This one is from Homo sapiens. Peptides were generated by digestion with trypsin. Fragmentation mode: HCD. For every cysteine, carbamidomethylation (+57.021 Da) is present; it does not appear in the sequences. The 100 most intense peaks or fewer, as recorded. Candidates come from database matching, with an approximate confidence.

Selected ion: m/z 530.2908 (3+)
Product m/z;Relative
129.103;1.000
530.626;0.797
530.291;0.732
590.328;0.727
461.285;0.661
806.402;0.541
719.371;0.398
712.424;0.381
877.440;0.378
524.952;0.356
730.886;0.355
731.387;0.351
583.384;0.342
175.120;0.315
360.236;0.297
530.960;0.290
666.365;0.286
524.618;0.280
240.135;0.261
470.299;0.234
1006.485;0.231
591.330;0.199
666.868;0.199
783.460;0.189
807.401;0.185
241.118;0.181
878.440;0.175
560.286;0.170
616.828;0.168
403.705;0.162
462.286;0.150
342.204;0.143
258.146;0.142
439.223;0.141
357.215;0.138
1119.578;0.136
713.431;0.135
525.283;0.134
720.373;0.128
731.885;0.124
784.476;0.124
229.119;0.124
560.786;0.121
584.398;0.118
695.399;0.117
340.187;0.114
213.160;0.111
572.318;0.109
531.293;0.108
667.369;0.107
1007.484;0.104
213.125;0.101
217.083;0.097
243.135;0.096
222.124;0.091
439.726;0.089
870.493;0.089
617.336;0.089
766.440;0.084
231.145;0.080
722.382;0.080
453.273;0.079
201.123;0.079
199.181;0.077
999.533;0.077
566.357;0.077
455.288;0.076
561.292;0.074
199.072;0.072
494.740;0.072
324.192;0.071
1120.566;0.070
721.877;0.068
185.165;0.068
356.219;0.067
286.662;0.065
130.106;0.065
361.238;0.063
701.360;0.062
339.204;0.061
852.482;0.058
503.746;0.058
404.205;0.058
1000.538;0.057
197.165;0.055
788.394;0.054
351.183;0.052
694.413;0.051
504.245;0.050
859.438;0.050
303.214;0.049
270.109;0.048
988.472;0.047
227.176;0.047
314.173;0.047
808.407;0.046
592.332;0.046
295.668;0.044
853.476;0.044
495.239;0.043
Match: KEVLLEASEETGKR
Match probability: 0.99
Other contenders: none found
Mods: none | Formula: C67H117N19O25 | Calculated monoisotopic mass: 1587.8468 Da | Mass error: +2.4 ppm | Matched intensity: 90% | Bonds covered: 13 of 13 | From protein: Unconventional prefoldin RPB5 interactor 1 (URI1, O94763) | Protein's organism: Homo sapiens | Observed mass: 1587.851 Da
Assigned peaks: 530.626 (precursor+++ isotope), 530.291 (precursor+++), 590.328 (y5), 461.285 (y4), 806.402 (y7), 719.371 (y6), 712.424 (b6), 877.440 (y8), 524.952 (precursor-NH3+++ isotope), 730.886 (y13++), 731.387 (y13++ isotope), 583.384 (b5), 175.120 (y1), 360.236 (y3), 530.960 (precursor+++ 2nd isotope), 666.365 (y12++), 524.618 (precursor-NH3+++), 240.135 (b2-H2O), 470.299 (b4), 1006.485 (y9), 591.330 (y5 isotope), 666.868 (y12++ isotope), 783.460 (b7), 807.401 (y7 isotope), 241.118 (b2-NH3), 878.440 (y8 isotope), 560.286 (y10++), 616.828 (y11++), 403.705 (y7++), 462.286 (y4 isotope), 342.204 (EVL internal), 258.146 (b2), 439.223 (y8++), 357.215 (b3), 1119.578 (y10), 713.431 (b6 isotope), 525.283 (precursor-NH3+++ 2nd isotope), 720.373 (y6 isotope), 731.885 (y13++ 2nd isotope), 229.119 (EV internal), 560.786 (y10++ isotope), 695.399 (b6-NH3), 340.187 (b3-NH3), 213.160 (VL internal), 572.318 (y5-H2O), 531.293 (precursor+++ 3rd isotope), 667.369 (y12++ 2nd isotope), 1007.484 (y9 isotope), 217.083 (SE internal), 243.135 (LE internal), 439.726 (y8++ isotope), 870.493 (b8), 617.336 (y11++ isotope), 766.440 (b7-NH3), 231.145 (y4++), 722.382 (y13-H2O++ isotope), 453.273 (b4-NH3), 201.123 (EV-CO internal), 199.181 (LL-CO internal), 999.533 (b9), 566.357 (b5-NH3), 455.288 (EVLL internal), 561.292 (y10++ 2nd isotope), 199.072 (SE-H2O internal), 494.740 (y9-H2O++), 324.192 (EVL-H2O internal), 721.877 (y13-H2O++), 185.165 (VL-CO internal), 356.219 (LLE internal), 286.662 (y5-H2O++), 361.238 (y3 isotope), 701.360 (y6-H2O), 339.204 (b3-H2O), 852.482 (b8-H2O), 503.746 (y9++), 404.205 (y7++ isotope), 1000.538 (b9 isotope), 788.394 (y7-H2O), 351.183 (y6-H2O++), 694.413 (b6-H2O), 504.245 (y9++ isotope), 859.438 (y8-H2O), 303.214 (y2), 988.472 (y9-H2O), 227.176 (LL internal), 314.173 (LEA internal), 808.407 (y7 2nd isotope), 592.332 (y5 2nd isotope), 295.668 (y5++), 495.239 (y9-H2O++ isotope)